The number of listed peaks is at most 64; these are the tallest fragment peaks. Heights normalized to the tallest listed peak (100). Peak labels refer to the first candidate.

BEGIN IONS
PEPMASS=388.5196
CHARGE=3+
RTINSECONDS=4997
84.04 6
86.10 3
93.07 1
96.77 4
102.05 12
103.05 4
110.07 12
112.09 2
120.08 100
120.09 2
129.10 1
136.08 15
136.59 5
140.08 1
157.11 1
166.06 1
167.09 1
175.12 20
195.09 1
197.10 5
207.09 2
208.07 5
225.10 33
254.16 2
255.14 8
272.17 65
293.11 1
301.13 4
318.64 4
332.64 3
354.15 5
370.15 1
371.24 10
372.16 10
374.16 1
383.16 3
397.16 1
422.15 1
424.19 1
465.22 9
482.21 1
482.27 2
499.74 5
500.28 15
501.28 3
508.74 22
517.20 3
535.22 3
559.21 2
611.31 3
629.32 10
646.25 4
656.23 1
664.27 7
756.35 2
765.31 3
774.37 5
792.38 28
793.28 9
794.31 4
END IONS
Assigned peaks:
  175.12 y1
  272.17 y2
  136.59 y2++
  371.24 y3
  500.28 y4
  629.32 y5
  792.38 y6
  465.22 y7++
  508.74 y8++
  372.16 b3
  535.22 b4
  664.27 b5
  332.64 b5++
  397.16 b6++
  157.11 y1-H2O
  254.16 y2-H2O
  255.14 y2-NH3
  482.27 y4-H2O
  611.31 y5-H2O
  774.37 y6-H2O
  499.74 y8-H2O++
  354.15 b3-H2O
  197.10 int(SH-CO)
  207.09 int(SH-H2O)
  225.10 int(SH)
  293.11 int(YE)
  301.13 int(HY)
  422.15 int(YEE)
  517.20 int(SHYE)
  84.04 Imm-E-H2O
  102.05 Imm-E
  110.07 Imm-H
  112.09 Imm-R-NH3
  120.08 Imm-F
  136.08 Imm-Y
Peptide: FSHYEEVPR
Reliability: 99%
Could also be: none
PTMs: none
Calculated mass: 1162.5407 Da
Mass error: -3.2 ppm
Matched intensity: 87%
Cleavages seen: 8 of 8
Measured neutral mass: 1162.537 Da

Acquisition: Sample conditions: organism: Synechococcus; treatment: cyanophage infection. Enzyme used for proteolysis: trypsin. Data were collected with HCD fragmentation on Q Exactive.